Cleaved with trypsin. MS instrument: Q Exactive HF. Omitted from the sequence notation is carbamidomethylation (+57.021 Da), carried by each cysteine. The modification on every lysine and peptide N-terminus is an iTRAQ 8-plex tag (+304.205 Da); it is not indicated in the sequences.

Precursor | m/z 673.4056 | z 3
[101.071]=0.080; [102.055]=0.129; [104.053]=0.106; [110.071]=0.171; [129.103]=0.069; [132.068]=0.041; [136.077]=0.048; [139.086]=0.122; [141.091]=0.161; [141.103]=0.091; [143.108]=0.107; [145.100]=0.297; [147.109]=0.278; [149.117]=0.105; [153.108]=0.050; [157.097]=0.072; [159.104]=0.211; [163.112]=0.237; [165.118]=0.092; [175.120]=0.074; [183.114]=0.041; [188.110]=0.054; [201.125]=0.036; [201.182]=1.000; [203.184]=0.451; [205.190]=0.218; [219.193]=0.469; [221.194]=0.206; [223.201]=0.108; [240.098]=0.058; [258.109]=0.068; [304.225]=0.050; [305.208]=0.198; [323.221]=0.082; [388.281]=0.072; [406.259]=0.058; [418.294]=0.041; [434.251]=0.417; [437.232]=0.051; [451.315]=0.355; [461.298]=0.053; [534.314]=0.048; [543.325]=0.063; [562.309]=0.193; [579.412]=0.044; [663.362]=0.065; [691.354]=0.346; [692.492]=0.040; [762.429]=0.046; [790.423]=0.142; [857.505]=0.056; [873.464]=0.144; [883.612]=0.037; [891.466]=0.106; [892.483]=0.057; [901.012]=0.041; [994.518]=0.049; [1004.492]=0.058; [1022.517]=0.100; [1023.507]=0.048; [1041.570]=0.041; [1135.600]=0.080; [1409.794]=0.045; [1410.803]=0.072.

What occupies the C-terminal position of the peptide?
K (lysine).

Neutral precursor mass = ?
The m/z less the proton mass (1.00728), all multiplied by 3, is 2017.195 Da.

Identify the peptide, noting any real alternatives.
EQEVTMLKK [99%]

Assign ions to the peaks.
b1 434.25
y1 451.32
b3 691.35
cleaved tag 305.21
b2 562.31
b5-18 873.46
b4 790.42
immonium E 102.06
immonium M 104.05
b5 891.47
b6 1022.52
b7 1135.60
immonium Q 101.07
a3 663.36
b6-18 1004.49
a1 406.26
a6 994.52
a2 534.31
a4 762.43
y2 883.61

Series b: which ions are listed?
b1, b2, b3, b4, b5, b6 and b7.

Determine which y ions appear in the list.
y1 and y2.

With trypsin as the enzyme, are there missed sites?
Yes: after K8 (1 in all).